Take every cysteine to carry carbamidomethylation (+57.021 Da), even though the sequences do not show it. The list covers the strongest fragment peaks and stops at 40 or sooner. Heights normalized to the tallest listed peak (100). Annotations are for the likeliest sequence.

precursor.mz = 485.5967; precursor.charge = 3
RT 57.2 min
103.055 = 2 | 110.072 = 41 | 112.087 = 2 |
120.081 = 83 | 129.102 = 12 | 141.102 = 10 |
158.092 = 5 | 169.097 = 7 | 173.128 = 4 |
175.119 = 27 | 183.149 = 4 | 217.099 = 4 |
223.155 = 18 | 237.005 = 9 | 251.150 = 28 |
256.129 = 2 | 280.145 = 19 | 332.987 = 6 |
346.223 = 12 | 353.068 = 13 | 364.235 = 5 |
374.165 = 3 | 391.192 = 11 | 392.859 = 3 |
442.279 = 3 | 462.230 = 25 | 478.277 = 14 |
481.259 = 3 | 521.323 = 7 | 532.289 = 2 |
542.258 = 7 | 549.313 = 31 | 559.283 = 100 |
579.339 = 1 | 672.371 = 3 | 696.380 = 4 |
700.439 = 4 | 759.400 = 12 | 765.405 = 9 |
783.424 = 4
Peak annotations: 110.072 is imm H, 112.087 is imm R-NH3, 120.081 is imm F, 141.102 is PA-CO internal, 158.092 is y1-NH3, 169.097 is PA internal, 175.119 is y1, 223.155 is a2, 251.150 is b2, 256.129 is PAS internal, 280.145 is y5^2, 346.223 is b3-H2O, 364.235 is b3, 374.165 is y3-NH3, 391.192 is y3, 462.230 is y4, 478.277 is b4, 521.323 is a5, 532.289 is b5-NH3, 542.258 is y5-NH3, 549.313 is b5, 559.283 is y5, 672.371 is y6, 696.380 is b6, 759.400 is y7, 765.405 is b7-H2O
Suggested sequence: HLLNAFSLPASER (prob. 0.99)
Mods: none
Precursor mass error: +0.3 ppm
Share of listed intensity explained: 87%
Cleavages seen: 10 of 12
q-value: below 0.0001
Measured neutral mass: 1453.768 Da
Stretches of unproven order: H1-L2, S11-E12

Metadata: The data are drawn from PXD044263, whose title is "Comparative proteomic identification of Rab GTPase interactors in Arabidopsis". The sample comes from Arabidopsis thaliana. The sample: strain: Col-0; material: roots; treatment: naphthyl acetic acid; dose: 5 µM; time: 3 days after treatment (17 days growth); medium: 0.3x Murashige and Skoog, 1% sucrose, liquid; extract: anti-GFP co-immunoprecipitation of crosslinked microsomes. The sample was digested using trypsin. Acquisition instrument: Q Exactive.